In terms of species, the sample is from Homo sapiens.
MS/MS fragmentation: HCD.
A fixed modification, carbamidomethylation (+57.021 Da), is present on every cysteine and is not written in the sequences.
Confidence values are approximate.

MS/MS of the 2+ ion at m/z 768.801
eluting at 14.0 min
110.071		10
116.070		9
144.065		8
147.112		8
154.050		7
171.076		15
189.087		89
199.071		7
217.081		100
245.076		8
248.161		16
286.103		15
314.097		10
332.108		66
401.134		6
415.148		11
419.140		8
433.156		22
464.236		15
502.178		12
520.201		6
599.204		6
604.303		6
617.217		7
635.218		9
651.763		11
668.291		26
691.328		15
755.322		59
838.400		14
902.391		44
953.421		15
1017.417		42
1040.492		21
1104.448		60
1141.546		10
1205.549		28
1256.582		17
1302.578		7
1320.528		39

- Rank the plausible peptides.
  SEDTSDFSGM(+15.99)SETK
Estimated confidence: 0.99

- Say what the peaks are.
  * 147.112 = y1
* 248.161 = y2
* 464.236 = y4
* 668.291 = y6
* 755.322 = y7
* 902.391 = y8
* 1017.417 = y9
* 1104.448 = y10
* 1320.528 = y12
* 217.081 = b2
* 332.108 = b3
* 433.156 = b4
* 635.218 = b6
* 691.328 = y7-64
* 953.421 = y9-64
* 651.763 = y12-18^2
* 199.071 = b2-18
* 314.097 = b3-18
* 415.148 = b4-18
* 502.178 = b5-18
* 189.087 = a2
* 245.076 = int ED
* 419.140 = int DTSD

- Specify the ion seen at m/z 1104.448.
  At m/z 1104.448 the ion is y10, which denotes the last 10 residues (SDFSGMSETK), charge 1+.